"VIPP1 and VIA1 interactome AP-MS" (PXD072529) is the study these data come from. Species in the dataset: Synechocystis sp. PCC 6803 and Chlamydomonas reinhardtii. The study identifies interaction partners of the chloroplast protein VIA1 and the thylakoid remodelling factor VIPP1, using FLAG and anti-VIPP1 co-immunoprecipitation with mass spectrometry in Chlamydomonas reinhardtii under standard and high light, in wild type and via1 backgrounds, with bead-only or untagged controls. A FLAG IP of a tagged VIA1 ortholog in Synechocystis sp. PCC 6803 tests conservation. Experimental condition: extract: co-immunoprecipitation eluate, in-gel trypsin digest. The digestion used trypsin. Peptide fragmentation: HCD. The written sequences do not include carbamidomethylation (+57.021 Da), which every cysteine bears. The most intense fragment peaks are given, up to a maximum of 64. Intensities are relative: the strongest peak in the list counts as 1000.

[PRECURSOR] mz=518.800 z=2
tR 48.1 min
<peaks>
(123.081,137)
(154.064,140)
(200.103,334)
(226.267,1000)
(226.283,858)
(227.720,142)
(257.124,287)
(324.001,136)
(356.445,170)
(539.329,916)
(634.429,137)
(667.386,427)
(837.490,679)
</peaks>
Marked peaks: y(5) (539.329) | y(6) (667.386) | y(8) (837.490) | b(2) (200.103) | b(3) (257.124)
Top candidate: AQGLQPPLGR
Assignment confidence: very likely, 90%
Other contenders: none in contention
Molecular formula: C45H77N15O13
Matched intensity: 49%
Backbone bonds with an ion: 4 of 9
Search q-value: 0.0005
Protein match: POPLD domain-containing protein (CHLRE_04g214690v5, A0A2K3DTS7)
Position in protein: 1317-1326
Protein's organism: Chlamydomonas reinhardtii